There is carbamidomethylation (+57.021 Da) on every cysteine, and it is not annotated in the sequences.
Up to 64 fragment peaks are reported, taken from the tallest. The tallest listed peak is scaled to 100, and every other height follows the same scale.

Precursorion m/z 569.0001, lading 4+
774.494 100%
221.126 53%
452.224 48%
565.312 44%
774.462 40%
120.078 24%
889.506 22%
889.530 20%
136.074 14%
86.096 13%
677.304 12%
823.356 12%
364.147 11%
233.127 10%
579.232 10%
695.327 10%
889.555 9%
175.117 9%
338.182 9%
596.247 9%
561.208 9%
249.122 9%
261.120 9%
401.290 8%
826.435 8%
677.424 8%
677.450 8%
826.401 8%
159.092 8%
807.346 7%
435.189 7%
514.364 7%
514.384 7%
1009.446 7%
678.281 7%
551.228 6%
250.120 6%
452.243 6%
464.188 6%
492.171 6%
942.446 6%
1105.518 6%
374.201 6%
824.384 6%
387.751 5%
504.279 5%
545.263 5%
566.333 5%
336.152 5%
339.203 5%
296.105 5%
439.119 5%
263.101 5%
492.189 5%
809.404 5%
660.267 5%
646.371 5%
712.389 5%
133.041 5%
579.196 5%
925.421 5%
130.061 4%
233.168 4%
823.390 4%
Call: QNHESVQWCYDNFINYR
Estimated confidence: near certain
Mods: only the fixed ones
Chemical formula: C100H137N29O31S
Calculated mass: 2271.9756 Da
Error: -1.9 ppm
Protein match: ATP-dependent RNA helicase DHX15 (DHX15, O43143)
Position in protein: 636-652
Observed mass: 2271.971 Da
Residues the ladder does not order: Q1-S5, V6-Q7, C9-D11
Fragment annotation: 175.117: y1 +R, 338.182: y2 +Y, 452.224: y3 +N, 565.312: y4 +I, 712.389: y5 +F, 826.435: y6 +N, 596.247: b5, 823.356: b7 +VQ, 1009.446: b8 +W, 809.404: y6-NH3, 492.189: b4-NH3, 677.304: b6-H2O, 678.281: b6-NH3, 86.096: imm L/I, 120.078: imm F, 136.074: imm Y, 159.092: imm W

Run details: The sample originates from Homo sapiens. Sample details: material: induced pluripotent stem cells; strain: 32R1-P32. Digested with trypsin. Note that the instrument was TripleTOF 5600.